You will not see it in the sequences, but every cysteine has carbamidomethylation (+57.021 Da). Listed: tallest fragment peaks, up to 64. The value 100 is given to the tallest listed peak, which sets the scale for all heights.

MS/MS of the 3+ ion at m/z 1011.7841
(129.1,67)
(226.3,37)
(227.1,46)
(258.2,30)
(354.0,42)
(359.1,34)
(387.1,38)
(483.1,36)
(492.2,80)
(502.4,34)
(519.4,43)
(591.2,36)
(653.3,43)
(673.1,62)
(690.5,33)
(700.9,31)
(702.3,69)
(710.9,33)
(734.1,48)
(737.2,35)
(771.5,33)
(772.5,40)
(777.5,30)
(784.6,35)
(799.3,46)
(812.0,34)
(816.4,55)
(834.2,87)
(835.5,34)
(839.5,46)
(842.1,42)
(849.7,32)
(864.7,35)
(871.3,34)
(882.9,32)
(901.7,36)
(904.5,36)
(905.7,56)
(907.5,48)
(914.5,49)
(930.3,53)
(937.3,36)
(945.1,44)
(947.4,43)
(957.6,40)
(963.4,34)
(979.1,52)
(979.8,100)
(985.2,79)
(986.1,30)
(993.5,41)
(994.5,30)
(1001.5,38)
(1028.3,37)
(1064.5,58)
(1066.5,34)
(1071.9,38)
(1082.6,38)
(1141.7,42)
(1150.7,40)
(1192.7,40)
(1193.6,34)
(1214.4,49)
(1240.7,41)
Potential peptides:
* RQS[Phospho]EAFAGQNEDEADLKDDGSVVSGSNK, high, 99%
Elemental formula: C119H190N37O54P | Calculated monoisotopic mass: 3032.2996 Da | Mass error: +10.2 ppm | Share of listed intensity explained: 24% | Bonds covered: 11 of 27 | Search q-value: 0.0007 | Protein's organism: Saccharomyces cerevisiae | Observed mass: 3032.330 Da | Order not fixed by the main ion series: R1-F6, G8-A14, S24-K28
Fragment matches: {"a1 or y1-H2O": 129.1, "y5": 492.2, "y6": 591.2, "y7": 690.5, "y14++": 710.9, "y8": 777.5, "b6": 799.3, "y9": 834.2, "b15++": 864.7, "parent-H3PO4+++": 979.1, "y11": 1064.5, "y21++": 1082.6, "y12": 1192.7, "y12 isotope": 1193.6}

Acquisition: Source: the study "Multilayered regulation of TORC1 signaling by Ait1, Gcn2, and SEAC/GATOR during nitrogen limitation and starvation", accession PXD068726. Organism(s): Saccharomyces cerevisiae. Proteolysis: trypsin. Instrument for these spectra: Orbitrap Fusion Lumos. Low-resolution MS/MS; allow 0.5 m/z on fragment masses.